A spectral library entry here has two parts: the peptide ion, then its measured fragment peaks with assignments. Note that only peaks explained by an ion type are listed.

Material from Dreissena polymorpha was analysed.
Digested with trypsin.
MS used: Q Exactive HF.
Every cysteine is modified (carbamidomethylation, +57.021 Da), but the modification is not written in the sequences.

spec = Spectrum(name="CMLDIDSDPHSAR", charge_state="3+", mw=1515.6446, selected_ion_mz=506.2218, moz=[567.300, 110.072, 284.153, 201.124, 175.119, 264.083, 333.188, 229.119, 884.385, 292.078, 235.628, 470.250, 133.043, 235.119, 769.358, 158.092, 405.166, 502.180, 275.151, 385.181, 344.143, 682.323, 453.224], relInt=[100, 95, 58, 53, 50, 39, 38, 35, 30, 29, 28, 26, 23, 21, 13, 11, 6, 6, 6, 6, 6, 5, 5], ann=["y5", "imm. H", "y5++", "internal LD-CO", "y1", "a2", "y3", "internal LD", "y8", "b2", "y4++", "y4", "a1", "internal PH", "y7", "y1-NH3", "b3", "b4-H2O", "y5-H2O++", "y7++", "internal DID", "y6", "y4-NH3"])
Probability correct: 0.99

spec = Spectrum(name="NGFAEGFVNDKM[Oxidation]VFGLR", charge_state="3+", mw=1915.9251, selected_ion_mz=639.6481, moz=[175.119, 319.140, 172.072, 674.399, 144.077, 699.866, 302.112, 492.295, 1095.557, 667.863, 258.109, 345.224, 802.495, 917.524, 304.163, 591.360, 1130.635, 866.492, 334.140], relInt=[100, 81, 65, 49, 38, 36, 36, 30, 28, 28, 27, 25, 25, 23, 22, 22, 21, 21, 11], ann=["y1", "b3", "b2", "y6-CH4SO", "a2", "y12++", "b3-NH3", "y4", "y9", "y12-CH4SO++", "internal AEG", "y3", "y7-CH4SO", "y8-CH4SO", "internal GFV", "y5", "y10-CH4SO", "y7", "internal EGF"])
Probability correct: 0.99